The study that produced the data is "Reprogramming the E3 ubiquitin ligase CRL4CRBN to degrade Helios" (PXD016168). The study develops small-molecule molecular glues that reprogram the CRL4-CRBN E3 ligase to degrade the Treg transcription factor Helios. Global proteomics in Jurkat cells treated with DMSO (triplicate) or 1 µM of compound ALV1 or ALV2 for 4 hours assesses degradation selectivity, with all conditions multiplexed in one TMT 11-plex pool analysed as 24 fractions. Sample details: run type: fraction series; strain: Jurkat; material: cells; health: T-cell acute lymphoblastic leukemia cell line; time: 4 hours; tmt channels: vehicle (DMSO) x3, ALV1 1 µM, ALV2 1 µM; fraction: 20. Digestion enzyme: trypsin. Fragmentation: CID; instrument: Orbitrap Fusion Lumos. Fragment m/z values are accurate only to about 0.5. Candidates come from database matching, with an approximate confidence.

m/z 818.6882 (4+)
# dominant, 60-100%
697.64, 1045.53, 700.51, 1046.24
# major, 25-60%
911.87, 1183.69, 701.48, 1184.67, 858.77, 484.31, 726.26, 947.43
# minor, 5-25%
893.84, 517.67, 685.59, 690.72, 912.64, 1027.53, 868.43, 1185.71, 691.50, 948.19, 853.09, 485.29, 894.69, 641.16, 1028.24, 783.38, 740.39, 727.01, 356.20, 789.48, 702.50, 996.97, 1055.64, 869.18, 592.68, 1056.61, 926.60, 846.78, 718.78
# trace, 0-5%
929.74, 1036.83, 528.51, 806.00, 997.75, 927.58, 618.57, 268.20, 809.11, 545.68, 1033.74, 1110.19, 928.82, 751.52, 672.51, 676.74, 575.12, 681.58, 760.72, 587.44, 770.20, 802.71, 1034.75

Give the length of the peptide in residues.
It has 25 residues.

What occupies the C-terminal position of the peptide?
Lysine (K)

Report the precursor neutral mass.
3270.724 Da, the result of (m/z minus 1.00728) times 4.

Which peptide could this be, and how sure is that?
[TMT6plex]-AGDNIPEEQPVASTPTTVSDGENK[TMT6plex]K[TMT6plex] - 99%

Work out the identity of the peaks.
y5	1033.74
y5²⁺	517.67
y7²⁺ +SD	618.57
y13²⁺	911.87
y14²⁺ +A	947.43
y16²⁺ +PV	1045.53
b4	587.44
b5 +I	700.51
b7 +PE	926.60
b8 +E	1055.64
b9 +Q	1183.69
b12²⁺ +PVA	726.26
a8	1027.53
b15²⁺ or y12²⁺	868.43
b5+i	701.48
b7+i	927.58
y5+i	1034.75
b9+i	1184.67

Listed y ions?
y5, y7, y13, y14 and y16.

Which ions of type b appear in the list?
b4, b5, b7, b8, b9 and b12.